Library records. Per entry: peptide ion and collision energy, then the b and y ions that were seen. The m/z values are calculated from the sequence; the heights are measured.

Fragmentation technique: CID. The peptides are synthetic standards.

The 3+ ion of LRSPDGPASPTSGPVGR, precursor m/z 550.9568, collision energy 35
175.119	1	y1
214.634	2	y4++
232.140	3	y2
243.145	1	y5++
270.192	1	b2
285.156	1	b5++
286.661	1	y6++
313.666	1	b6++
331.209	1	y3
337.185	1	y7++
357.224	1	b3
362.193	4	b7++
385.711	100	y8++
397.711	18	b8++
428.262	15	y4
429.227	31	y9++
441.227	91	b9++
454.277	1	b4
464.746	1	y10++
485.283	22	y5
489.754	9	b10++
513.272	3	y11++
540.278	16	b11++
541.783	6	y12++
569.304	7	b5
572.315	20	y6
583.794	18	b12++
599.297	1	y13++
612.304	18	b13++
626.326	3	b6
647.823	1	y14++
660.831	1	b14++
673.363	12	y7
691.339	2	y15++
710.365	6	b15++
723.378	1	b7
738.876	1	b16++
769.390	1	y16++
770.416	51	y8
794.416	21	b8
857.448	10	y9
881.448	52	b9
928.485	1	y10
978.500	1	b10
1079.548	1	b11
1223.601	1	b13

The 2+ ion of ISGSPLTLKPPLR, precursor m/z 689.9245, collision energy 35
201.123	1	b2
258.145	1	b3
288.203	1	y2
345.177	4	b4
362.247	1	y6++
385.256	5	y3
412.771	12	y7++
442.230	5	b5
449.274	2	b9++
469.313	27	y8++
482.309	100	y4
517.840	47	y9++
546.327	1	b11++
555.314	7	b6
561.356	12	y10++
589.866	23	y11++
610.404	33	y5
633.382	24	y12++
656.361	8	b7
723.488	15	y6
769.445	14	b8
824.535	20	y7
897.540	16	b9
937.619	6	y8
994.593	1	b10
1034.672	35	y9
1091.646	1	b11
1121.704	2	y10
1178.726	5	y11
1204.730	6	b12
1265.758	2	y12

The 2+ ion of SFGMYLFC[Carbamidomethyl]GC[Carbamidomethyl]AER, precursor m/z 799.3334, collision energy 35
235.108	1	b2
292.129	9	b3
304.162	5	y2
375.199	6	y3
376.644	2	y6++
423.170	7	b4
450.179	1	y7++
535.229	12	y4
586.233	12	b5
588.252	14	y9++
592.251	41	y5
653.773	9	y10++
682.283	33	y11++
699.317	52	b6
752.281	58	y6
846.385	15	b7
899.350	100	y7
1006.416	13	b8
1012.434	61	y8
1063.438	4	b9
1175.497	45	y9
1223.468	6	b10
1294.505	11	b11
1306.538	2	y10
1363.559	10	y11
1423.548	16	b12

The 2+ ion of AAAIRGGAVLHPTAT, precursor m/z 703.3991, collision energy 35
214.119	1	b3
292.150	1	y3
299.177	1	b7++
327.203	1	b4
334.696	1	b8++
384.230	1	b9++
389.203	26	y4
405.229	1	y8++
440.772	1	b10++
462.251	1	y10++
483.304	2	b5
509.301	28	b11++
526.262	5	y5
540.301	1	y11++
540.325	1	b6
557.828	4	b12++
596.844	1	y12++
597.347	1	b7
608.352	22	b13++
632.362	2	y13++
639.346	3	y6
643.870	42	b14++
668.384	4	b8
738.414	1	y7
767.452	9	b9
809.452	1	y8
866.473	1	y9
880.536	36	b10
923.495	2	y10
1017.595	100	b11
1079.596	1	y11
1114.648	1	b12
1192.680	1	y12
1215.696	1	b13
1263.717	1	y13
1334.754	1	y14

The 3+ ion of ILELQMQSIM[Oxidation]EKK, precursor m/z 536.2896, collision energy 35
227.175	7	b2
275.208	1	y2
276.147	1	y4++
332.689	1	y5++
356.218	1	b3
376.205	1	y6++
404.250	1	y3
440.234	1	y7++
469.302	1	b4
505.754	2	y8++
551.286	1	y4
569.783	3	y9++
597.361	1	b5
626.325	10	y10++
664.370	1	y5
690.847	100	y11++
728.401	1	b6
730.878	1	b12++
747.389	22	y12++
751.402	1	y6
856.460	1	b7
879.460	1	y7
943.492	1	b8
1010.501	1	y8
1056.576	1	b9
1332.654	1	b11

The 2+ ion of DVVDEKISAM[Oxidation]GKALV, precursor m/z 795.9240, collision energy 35
215.103	1	b2
231.170	1	y2
302.207	1	y3
314.171	11	b3
353.202	3	y7++
400.213	2	b7++
429.198	11	b4
430.302	5	y4
453.260	5	y9++
479.248	1	b9++
487.324	15	y5
517.307	17	y10++
558.241	29	b5
581.829	26	y11++
634.359	14	y6
639.342	27	y12++
645.324	8	b12++
680.842	65	b13++
686.336	13	b6
688.876	24	y13++
705.396	55	y7
737.385	100	b14++
738.411	46	y14++
799.420	19	b7
886.452	25	b8
905.512	35	y9
957.489	14	b9
1033.607	21	y10
1104.524	24	b10
1161.546	21	b11
1162.650	20	y11
1277.677	15	y12
1289.641	11	b12
1360.678	3	b13
1376.745	4	y13
1473.762	1	b14

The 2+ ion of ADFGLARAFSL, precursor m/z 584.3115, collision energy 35
187.071	1	b2
219.134	45	y2
334.140	4	b3
366.195	10	b7++
366.202	10	y3
389.235	2	y7++
391.161	7	b4
401.714	1	b8++
417.745	1	y8++
437.239	6	y4
475.248	16	b9++
491.279	60	y9++
504.245	54	b5
518.764	72	b10++
548.793	2	y10++
575.282	72	b6
593.341	26	y5
664.378	71	y6
731.383	23	b7
777.462	12	y7
802.421	25	b8
834.483	24	y8
949.489	100	b9
981.552	5	y9
1036.521	12	b10
1096.579	1	y10